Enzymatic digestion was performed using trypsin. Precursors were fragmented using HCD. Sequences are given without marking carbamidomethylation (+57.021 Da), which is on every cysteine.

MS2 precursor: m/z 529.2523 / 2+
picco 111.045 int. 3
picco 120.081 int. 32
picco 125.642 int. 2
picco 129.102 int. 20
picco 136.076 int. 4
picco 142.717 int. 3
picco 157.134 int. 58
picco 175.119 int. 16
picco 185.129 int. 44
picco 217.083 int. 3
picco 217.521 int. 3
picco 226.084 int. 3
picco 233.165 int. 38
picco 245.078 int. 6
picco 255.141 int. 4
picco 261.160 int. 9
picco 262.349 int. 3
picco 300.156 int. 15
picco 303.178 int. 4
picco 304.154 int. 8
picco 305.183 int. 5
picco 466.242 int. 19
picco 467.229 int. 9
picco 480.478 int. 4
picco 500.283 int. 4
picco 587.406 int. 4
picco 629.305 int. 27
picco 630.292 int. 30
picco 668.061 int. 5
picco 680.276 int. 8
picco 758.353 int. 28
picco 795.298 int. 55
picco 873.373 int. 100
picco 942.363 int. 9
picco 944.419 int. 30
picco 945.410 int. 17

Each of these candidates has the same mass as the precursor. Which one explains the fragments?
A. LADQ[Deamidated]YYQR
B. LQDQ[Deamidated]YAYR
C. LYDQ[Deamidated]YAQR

LADQ[Deamidated]YYQR, listed as A. Number of matched b and y ions: 9 for A, 2 for B and 3 for C.

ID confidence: near certain
Matched peaks:
mz,ion
136.076,Imm-Y
157.134,a2
175.119,y1
185.129,b2
217.083,internal DQ[Deamidated]-28
245.078,internal DQ[Deamidated]
300.156,b3
303.178,y2
466.242,y3
629.305,y4
758.353,y5
873.373,y6
944.419,y7